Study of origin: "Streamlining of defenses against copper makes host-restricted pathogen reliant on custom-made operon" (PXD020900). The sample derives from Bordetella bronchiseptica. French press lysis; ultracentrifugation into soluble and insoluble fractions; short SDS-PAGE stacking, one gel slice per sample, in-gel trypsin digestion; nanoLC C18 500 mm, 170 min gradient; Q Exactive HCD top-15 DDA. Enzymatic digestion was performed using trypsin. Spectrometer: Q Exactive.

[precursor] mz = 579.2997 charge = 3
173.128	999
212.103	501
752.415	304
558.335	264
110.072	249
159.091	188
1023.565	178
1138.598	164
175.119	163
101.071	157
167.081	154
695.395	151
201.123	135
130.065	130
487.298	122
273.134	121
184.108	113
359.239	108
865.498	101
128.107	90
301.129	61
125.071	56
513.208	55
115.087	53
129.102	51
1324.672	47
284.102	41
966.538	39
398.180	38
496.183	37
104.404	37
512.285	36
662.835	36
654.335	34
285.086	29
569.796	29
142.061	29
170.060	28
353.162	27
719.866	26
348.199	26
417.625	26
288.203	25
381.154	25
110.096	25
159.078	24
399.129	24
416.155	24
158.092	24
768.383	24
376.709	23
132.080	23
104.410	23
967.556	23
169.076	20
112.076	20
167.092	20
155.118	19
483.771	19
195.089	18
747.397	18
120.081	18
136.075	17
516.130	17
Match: TVPNWDGTLGHAQAIR - 99%
Modifications: none; Formula: C76H118N24O23; Monoisotopic mass: 1734.8802 Da; Error: -1.7 ppm; Matched intensity: 81%; From protein: Glutathione hydrolase proenzyme (ggt_1, A0ABR4RG73); Position in protein: 515-530; Observed mass: 1734.877 Da; Residues whose order the peaks leave open: T1-V2
Peak labels: Q immonium = 101.071, H immonium = 110.072, y1-NH3 = 158.092, internal GT = 159.078, W immonium = 159.091, a2 = 173.128, y1 = 175.119, internal PN-CO = 184.108, b2 = 201.123, internal PN = 212.103, internal NW-CO = 273.134, y2 = 288.203, internal NW = 301.129, y6^2+ = 348.199, y3 = 359.239, y7^2+ = 376.709, internal PNW = 398.180, internal NWD = 416.155, y9^2+ = 483.771, y4 = 487.298, y10^2+ = 512.285, internal PNWD = 513.208, y5 = 558.335, y11^2+ = 569.796, y12-NH3^2+ = 654.335, y12^2+ = 662.835, y6 = 695.395, y13^2+ = 719.866, y7 = 752.415, y14^2+ = 768.383, y8 = 865.498, y9 = 966.538, y10 = 1023.565, y11 = 1138.598, y12 = 1324.672